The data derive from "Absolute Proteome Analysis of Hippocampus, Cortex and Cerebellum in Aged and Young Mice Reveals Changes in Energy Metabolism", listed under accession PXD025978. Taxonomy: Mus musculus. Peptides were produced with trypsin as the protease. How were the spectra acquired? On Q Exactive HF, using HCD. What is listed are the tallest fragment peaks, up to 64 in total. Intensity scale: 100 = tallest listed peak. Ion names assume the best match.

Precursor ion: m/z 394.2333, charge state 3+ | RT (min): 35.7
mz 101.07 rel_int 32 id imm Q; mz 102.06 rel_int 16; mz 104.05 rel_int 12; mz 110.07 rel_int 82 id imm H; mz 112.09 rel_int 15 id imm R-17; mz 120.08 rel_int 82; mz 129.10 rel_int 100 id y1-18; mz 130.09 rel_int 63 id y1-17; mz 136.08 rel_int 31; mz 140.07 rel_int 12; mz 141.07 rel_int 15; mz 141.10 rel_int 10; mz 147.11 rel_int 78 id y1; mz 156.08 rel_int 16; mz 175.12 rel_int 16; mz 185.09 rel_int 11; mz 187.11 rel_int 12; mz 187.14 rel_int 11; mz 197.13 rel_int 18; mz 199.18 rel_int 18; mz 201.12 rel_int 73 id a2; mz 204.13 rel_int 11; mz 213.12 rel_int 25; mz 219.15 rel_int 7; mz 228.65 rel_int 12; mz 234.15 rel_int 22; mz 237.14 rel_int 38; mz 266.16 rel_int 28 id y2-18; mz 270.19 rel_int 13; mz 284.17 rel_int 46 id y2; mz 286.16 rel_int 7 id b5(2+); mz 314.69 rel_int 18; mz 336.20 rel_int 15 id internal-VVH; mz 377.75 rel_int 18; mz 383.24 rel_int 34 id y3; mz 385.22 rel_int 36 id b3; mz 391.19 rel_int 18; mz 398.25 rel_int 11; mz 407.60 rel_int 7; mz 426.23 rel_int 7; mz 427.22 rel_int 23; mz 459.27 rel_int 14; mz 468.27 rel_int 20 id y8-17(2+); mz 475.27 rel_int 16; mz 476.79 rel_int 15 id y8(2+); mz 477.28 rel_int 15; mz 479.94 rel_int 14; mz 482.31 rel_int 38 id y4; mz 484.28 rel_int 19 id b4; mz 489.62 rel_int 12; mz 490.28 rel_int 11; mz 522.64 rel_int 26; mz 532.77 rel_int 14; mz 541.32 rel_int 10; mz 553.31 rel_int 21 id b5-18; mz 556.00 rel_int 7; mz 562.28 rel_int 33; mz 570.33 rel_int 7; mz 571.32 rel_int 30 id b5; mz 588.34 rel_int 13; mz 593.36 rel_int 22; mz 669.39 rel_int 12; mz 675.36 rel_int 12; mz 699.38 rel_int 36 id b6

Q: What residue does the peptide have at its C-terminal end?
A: Lysine, i.e. K.

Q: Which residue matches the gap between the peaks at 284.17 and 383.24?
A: Measured gap 99.07 versus residue mass 99.07: a match to valine (V).

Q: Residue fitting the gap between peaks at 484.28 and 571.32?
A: The match is serine (S): gap 87.04, residue mass 87.03.

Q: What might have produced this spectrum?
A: DLRVSQVVHK
Confidence: secure

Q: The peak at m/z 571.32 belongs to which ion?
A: The ion b5 accounts for m/z 571.32: the first 5 residues (DLRVS), charge 1+.

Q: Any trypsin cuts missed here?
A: Missed cleavage count: 1; located after R3.